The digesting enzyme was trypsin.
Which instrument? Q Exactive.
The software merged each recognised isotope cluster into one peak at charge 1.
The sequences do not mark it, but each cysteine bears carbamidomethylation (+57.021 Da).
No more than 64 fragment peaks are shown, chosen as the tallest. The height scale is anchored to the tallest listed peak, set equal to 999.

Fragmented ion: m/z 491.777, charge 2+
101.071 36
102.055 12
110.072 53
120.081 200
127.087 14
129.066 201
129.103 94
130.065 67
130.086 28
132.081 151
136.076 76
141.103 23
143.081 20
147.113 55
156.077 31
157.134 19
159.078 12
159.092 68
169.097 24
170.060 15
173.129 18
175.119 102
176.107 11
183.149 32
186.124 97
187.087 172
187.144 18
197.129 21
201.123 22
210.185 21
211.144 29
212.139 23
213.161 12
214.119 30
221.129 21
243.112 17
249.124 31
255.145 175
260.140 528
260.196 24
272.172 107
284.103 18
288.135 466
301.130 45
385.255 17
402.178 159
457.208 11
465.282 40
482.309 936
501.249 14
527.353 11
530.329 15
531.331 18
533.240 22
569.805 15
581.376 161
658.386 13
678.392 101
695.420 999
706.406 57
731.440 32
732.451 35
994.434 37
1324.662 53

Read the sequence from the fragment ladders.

The neutral mass is 981.539 Da for the 2+ precursor at m/z 491.777.

y series, C-terminal residue first, counted from water plus a proton (19.018):
y1 175.119: +156.101 = R
y2 272.172: +97.053 = P
y3 385.255: +113.083 = L/I
y4 482.309: +97.054 = P
y5 581.376: +99.067 = V
y6 695.420: +114.044 = N
From: last y ion; to: whole peptide (MH+); difference: 287.13 = perhaps M + R, or T + W (order unknown)

b series read N-terminus first; origin at a proton (1.007):
b2 288.135: +287.128 = perhaps M + R, or T + W (order unknown)
b3 402.178: +114.043 = N
b4 501.249: +99.071 = V

Reading, N- to C-terminus: <gap 287.128>NVPLPR (unresolved stretches are given as masses). Each L may be isoleucine.

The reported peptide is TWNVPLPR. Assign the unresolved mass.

- TW: calculated 287.127, observed 287.128
Whole peptide: calculated 981.540 Da, measured 981.539.

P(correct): 0.99
Peak identities:
- 695.420: y6
- 482.309: y4
- 260.140: a2
- 288.135: b2
- 255.145: y2-NH3
- 581.376: y5
- 402.178: b3
- 272.172: y2
- 175.119: y1
- 678.392: y6-NH3
- 186.124: internal NV-CO
- 159.092: imm(W)
- 301.130: internal WN
- 465.282: y4-NH3
- 183.149: internal PL-CO
- 214.119: internal NV
- 211.144: internal PL
- 197.129: internal VP
- 385.255: y3
- 501.249: b4